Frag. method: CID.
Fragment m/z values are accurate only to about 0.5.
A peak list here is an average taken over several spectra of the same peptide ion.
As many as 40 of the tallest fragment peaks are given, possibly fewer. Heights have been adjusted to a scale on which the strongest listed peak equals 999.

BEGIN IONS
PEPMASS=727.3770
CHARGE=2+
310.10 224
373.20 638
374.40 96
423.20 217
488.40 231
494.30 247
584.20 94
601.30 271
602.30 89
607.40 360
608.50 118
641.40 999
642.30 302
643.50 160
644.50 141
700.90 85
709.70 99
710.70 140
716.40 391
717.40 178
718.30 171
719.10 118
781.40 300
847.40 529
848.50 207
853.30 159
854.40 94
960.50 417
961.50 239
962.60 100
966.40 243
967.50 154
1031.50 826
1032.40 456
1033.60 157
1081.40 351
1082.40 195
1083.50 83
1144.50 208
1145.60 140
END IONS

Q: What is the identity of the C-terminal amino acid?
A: Arginine, R.

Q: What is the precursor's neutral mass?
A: Evaluating 2 × (m/z − 1.00728) gives 1452.739 Da.

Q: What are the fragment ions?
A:
373.20  y3
601.30  y5
716.40  y6
847.40  y7
960.50  y8
1031.50  y9
1144.50  y10
641.40  y11^2+
310.10  b3
423.20  b4
494.30  b5
607.40  b6
853.30  b8
966.40  b9
1081.40  b10
584.20  y5-17
374.40  y3 isotope
602.30  y5 isotope
608.50  b6 isotope
717.40  y6 isotope
848.50  y7 isotope
854.40  b8 isotope
961.50  y8 isotope
967.50  b9 isotope
1032.40  y9 isotope
1082.40  b10 isotope
1145.60  y10 isotope

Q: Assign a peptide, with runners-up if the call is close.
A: TAHIALMDIDPTR 0.99

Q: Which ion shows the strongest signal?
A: The peak at m/z 641.40 is the ion y11^2+, which here means the last 11 residues (HIALMDIDPTR), charge 2+.

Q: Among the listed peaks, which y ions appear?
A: y3, y5, y6, y7, y8, y9, y10 and y11.